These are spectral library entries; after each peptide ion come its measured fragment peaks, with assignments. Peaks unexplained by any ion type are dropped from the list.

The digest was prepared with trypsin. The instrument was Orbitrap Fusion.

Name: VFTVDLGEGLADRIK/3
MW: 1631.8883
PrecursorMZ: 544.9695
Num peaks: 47
147.112 3 y1
173.128 15 int TV-CO
183.113 1 int TV-H2O
187.071 2 int GE
201.123 11 int TV
219.149 51 a2
221.128 2 int FT-CO
229.118 2 int DL
231.112 2 int FT-H2O
244.094 1 int GEG
247.143 18 b2
249.123 3 int FT
260.195 2 y2
286.139 2 int DLG
301.685 1 y5 2+
316.150 15 int TVD
330.180 4 b3-H2O
348.191 4 b3
386.737 4 y7 2+
415.181 1 int DLGE
416.297 8 y3
429.240 3 y12 3+
442.254 1 y8-H2O 2+
456.255 1 int LADR
479.769 7 y9 2+
531.323 5 y4
536.311 18 y10 2+
538.967 8 p-H2O 3+
584.351 2 y5-H2O
585.314 1 y11-NH3 2+
593.824 29 y11 2+
602.361 18 y5
643.358 21 y12 2+
684.876 5 y13-H2O 2+
693.882 100 y13 2+
714.375 1 b7-H2O
715.443 5 y6
755.436 1 y7-NH3
758.411 16 y14-H2O 2+
767.415 30 y14 2+
772.465 21 y7
900.441 3 b9-H2O
901.500 6 y8
940.518 2 y9-H2O
958.528 29 y9
1071.609 7 y10
1186.636 17 y11
P(correct): 0.99

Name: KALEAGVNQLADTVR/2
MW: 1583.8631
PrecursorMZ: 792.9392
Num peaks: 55
157.133 4 int AL-CO
175.118 17 y1
182.127 6 b2-H2O
183.112 5 b2-NH3
185.127 6 int AL
200.139 11 b2
215.138 3 int LE-CO
243.133 7 int LE
274.188 3 y2
285.227 3 a3
295.212 12 b3-H2O
296.198 4 b3-NH3
313.187 2 int QLA
313.223 17 b3
314.171 8 int ALE
375.235 43 y3
385.209 3 int ALEA
414.272 4 a4
424.255 13 b4-H2O
428.214 2 int QLAD
442.265 23 b4
485.309 6 a5
490.262 15 y4
495.292 8 b5-H2O
513.302 29 b5
552.315 3 b6-H2O
561.298 27 y5
570.324 8 b6
572.312 4 y11 2+
641.399 6 a7
651.383 4 b7-H2O
652.368 2 b7-NH3
669.393 25 b7
674.383 20 y6
693.369 6 y13 2+
693.874 6 y13 2+ iso1
766.406 4 b8-NH3
783.429 9 b8
783.932 22 p-H2O 2+
784.428 69 p-NH3 2+
802.440 15 y7
899.462 5 y8-NH3
911.493 6 b9
916.483 73 y8
1015.549 20 y9
1024.575 10 b10
1055.553 3 y10-NH3
1072.572 98 y10
1095.614 6 b11
1143.609 100 y11
1210.639 20 b12
1272.652 52 y12
1385.734 31 y13
1410.753 6 b14
1456.772 25 y14
P(correct): 0.99

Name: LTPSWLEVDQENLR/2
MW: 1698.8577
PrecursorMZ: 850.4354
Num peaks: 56
157.096 4 int PS-CO
159.090 15 Imm-W
167.080 1 int PS-H2O
175.117 6 y1
185.090 13 int PS
187.143 11 a2
199.106 1 int TP
215.137 8 b2
243.131 1 int LE
246.122 1 int SW-CO
272.174 5 int WL-CO
274.117 4 int SW
288.201 4 y2
300.168 3 int WL
353.159 19 int PSW-H2O
371.169 23 int PSW
381.210 1 b4-H2O
387.199 1 int SWL
399.219 1 b4
402.244 7 y3
429.210 2 int WLE
472.215 1 int TPSW
484.253 12 int PSWL
516.241 1 int SWLE
531.287 8 y4
549.282 3 y9-H2O 2+
557.304 2 a5
567.290 8 b5-H2O
585.301 8 b5
613.296 16 int PSWLE
641.336 1 y5-H2O
642.320 3 y5-NH3
651.328 5 y10 2+
651.827 5 y10 2+ iso1
659.346 27 y5
680.375 5 b6-H2O
698.383 2 b6
712.364 9 int PSWLEV
734.364 8 y12-H2O 2+
734.860 10 y12-NH3 2+
743.369 100 y12 2+
757.351 1 y6-NH3
774.372 44 y6
784.886 1 y13-H2O 2+
793.892 7 y13 2+
809.411 2 b7-H2O
841.429 5 p-H2O 2+
873.441 46 y7
984.474 6 y8-H2O
1002.483 82 y8
1098.548 2 y9-NH3
1115.568 54 y9
1301.647 18 y10
1370.668 1 y11-H2O
1388.678 13 y11
1485.730 14 y12
P(correct): 0.99